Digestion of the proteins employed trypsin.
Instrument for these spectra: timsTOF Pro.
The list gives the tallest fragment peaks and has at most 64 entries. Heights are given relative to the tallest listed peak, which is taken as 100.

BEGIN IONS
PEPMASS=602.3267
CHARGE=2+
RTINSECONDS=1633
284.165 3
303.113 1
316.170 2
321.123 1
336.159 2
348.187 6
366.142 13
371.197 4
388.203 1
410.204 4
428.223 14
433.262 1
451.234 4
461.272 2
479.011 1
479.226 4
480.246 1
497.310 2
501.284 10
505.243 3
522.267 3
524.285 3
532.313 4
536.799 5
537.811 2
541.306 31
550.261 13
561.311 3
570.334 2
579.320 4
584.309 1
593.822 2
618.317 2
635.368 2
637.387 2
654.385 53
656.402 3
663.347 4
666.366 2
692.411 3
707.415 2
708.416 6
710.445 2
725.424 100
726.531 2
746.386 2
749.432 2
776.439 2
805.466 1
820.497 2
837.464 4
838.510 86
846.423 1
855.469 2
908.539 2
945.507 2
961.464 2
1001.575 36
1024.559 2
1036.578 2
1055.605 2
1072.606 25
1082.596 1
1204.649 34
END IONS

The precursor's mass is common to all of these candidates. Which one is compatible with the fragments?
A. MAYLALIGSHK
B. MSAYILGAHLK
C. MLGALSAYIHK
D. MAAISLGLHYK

The answer is MAYLALIGSHK, option A.

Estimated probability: 0.99
Annotation: 284.165: y2; 348.187: internal-AYL; 366.142: b3; 371.197: y3; 410.204: y4-H2O; 428.223: y4; 451.234: a4; 461.272: internal-YLAL; 479.226: b4; 501.284: y9++; 522.267: a5; 524.285: y5-NH3; 536.799: y10++; 541.306: y5; 550.261: b5; 593.822: precursor-NH3++; 654.385: y6; 663.347: b6; 707.415: y7-H2O; 725.424: y7; 776.439: b7; 820.497: y8-H2O; 838.510: y8; 1001.575: y9; 1055.605: y10-NH3; 1072.606: y10